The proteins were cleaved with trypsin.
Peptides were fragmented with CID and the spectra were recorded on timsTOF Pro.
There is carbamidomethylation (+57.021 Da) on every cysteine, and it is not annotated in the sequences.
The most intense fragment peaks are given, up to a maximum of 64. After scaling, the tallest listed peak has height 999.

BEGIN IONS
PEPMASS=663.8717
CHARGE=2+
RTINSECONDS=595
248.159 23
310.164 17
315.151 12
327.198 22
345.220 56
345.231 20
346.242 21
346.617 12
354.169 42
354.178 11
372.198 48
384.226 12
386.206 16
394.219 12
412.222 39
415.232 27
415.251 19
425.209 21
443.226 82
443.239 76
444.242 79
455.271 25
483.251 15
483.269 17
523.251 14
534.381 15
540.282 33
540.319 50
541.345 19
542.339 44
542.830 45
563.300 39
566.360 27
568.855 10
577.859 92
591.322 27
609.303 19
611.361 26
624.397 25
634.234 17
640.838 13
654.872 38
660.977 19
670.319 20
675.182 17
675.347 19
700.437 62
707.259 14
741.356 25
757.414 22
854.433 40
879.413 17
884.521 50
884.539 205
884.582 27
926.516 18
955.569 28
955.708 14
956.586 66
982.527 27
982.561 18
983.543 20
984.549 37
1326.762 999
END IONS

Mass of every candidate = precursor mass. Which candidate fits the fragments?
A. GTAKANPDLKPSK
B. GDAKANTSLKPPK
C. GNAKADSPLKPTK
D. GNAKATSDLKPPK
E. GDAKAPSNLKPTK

E, namely GDAKAPSNLKPTK.

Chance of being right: 0.99
Matched peaks:
mz,ion
248.159,y2 +TK
700.437,y6
884.521,y8 +PS
955.569,y9 +A
542.339,y10^2 +K
577.859,y11^2 +A
443.226,b5
540.282,b6 +P
741.356,b8 +SN
854.433,b9 +L
982.527,b10 +K
327.198,y3-18
354.178,b4-18
425.209,b5-18
523.251,b6-17
609.303,b7-18
483.251,b10-17^2
415.232,a5
654.872,prec-18^2
384.226,int(KAPS)
386.206,int(DAKA)
412.222,int(PSNL)
540.319,int(PSNLK)